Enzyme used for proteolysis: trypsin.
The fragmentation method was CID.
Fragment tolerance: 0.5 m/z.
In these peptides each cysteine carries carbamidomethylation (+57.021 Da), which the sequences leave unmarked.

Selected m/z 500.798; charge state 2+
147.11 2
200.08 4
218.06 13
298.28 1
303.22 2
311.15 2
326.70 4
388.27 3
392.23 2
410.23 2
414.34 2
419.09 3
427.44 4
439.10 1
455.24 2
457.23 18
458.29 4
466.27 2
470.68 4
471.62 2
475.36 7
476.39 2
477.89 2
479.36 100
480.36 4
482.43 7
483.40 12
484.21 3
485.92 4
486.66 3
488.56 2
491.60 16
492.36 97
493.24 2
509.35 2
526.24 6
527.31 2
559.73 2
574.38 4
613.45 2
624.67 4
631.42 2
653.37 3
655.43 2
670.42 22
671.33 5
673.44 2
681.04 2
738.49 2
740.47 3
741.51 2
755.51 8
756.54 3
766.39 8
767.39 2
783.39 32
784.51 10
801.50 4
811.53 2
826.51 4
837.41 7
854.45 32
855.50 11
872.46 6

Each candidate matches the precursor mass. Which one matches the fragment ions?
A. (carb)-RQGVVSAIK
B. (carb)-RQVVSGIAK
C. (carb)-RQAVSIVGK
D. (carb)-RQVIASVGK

Best fit: B
Series b and y, matched ions: 9 for A, 15 for B, 7 for C and 8 for D.

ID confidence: high, 90%
Peak assignments: y1 (147.11), y2 (218.06), y4 (388.27), y5 (475.36), y6 (574.38), y8 (801.50), b4 (526.24), b5 (613.45), b6 (670.42), b7 (783.39), b8 (854.45), y5-H2O (457.23), y7-H2O (655.43), b2-NH3 (311.15), b3-NH3 (410.23), b6-NH3 (653.37), b7-NH3 (766.39), b8-NH3 (837.41), a8 (826.51), precursor-H2O²⁺ (491.60), y5 iso1 (476.39), b4 iso1 (527.31), b6 iso1 (671.33), b7-NH3 iso1 (767.39), b7 iso1 (784.51), b8 iso1 (855.50)